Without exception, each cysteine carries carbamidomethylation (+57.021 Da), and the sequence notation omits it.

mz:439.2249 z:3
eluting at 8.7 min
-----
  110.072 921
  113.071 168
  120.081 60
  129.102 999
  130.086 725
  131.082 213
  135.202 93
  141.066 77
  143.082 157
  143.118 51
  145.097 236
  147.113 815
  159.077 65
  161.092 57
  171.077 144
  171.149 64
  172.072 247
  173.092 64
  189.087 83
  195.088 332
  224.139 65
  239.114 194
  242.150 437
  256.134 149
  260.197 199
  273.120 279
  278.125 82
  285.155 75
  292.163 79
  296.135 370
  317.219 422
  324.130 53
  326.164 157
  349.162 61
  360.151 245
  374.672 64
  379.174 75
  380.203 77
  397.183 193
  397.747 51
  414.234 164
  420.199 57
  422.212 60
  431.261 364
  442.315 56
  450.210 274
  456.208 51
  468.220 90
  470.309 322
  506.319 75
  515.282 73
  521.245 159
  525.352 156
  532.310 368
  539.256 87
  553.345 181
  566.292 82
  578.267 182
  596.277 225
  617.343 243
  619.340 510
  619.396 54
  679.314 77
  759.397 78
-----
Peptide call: TGHTAAGTSTNGIK, firm, 99%
PTMs: none
Calculated monoisotopic mass: 1314.6528 Da
Intensity explained: 78%
Bond coverage: 12 of 13
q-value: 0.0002
Protein's organism: Mus musculus
Measured neutral mass: 1314.653 Da
Order not fixed by the main ion series: T1-G2
Assigned peaks: 147.113 [y1]; 260.197 [y2]; 317.219 [y3]; 431.261 [y4]; 532.310 [y5]; 619.340 [y6]; 159.077 [b2]; 296.135 [b3]; 397.183 [b4]; 468.220 [b5]; 539.256 [b6]; 596.277 [b7]; 129.102 [y1-H2O]; 130.086 [y1-NH3]; 414.234 [y4-NH3]; 515.282 [y5-NH3]; 759.397 [y8-H2O]; 380.203 [y8-H2O²⁺]; 141.066 [b2-H2O]; 278.125 [b3-H2O]; 379.174 [b4-H2O]; 450.210 [b5-H2O]; 521.245 [b6-H2O]; 578.267 [b7-H2O]; 679.314 [b8-H2O]; 131.082 [a2]; 143.082 [int. AA]; 145.097 [int. TA-CO]; 161.092 [int. TS-CO]; 171.077 [int. TS-H2O]; 172.072 [int. NG]; 173.092 [int. TA]; 189.087 [int. TS]; 195.088 [int. GH]; 239.114 [int. HT]; 273.120 [int. TNG]; 285.155 [int. NGI]; 360.151 [int. STNG]; 110.072 [imm(H)]

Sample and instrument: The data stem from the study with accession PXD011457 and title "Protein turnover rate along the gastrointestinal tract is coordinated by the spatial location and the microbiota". Sample: Mus musculus. Sample conditions: fraction: SAX fraction pH 11. Digestion of the proteins employed trypsin. Frag. method: HCD.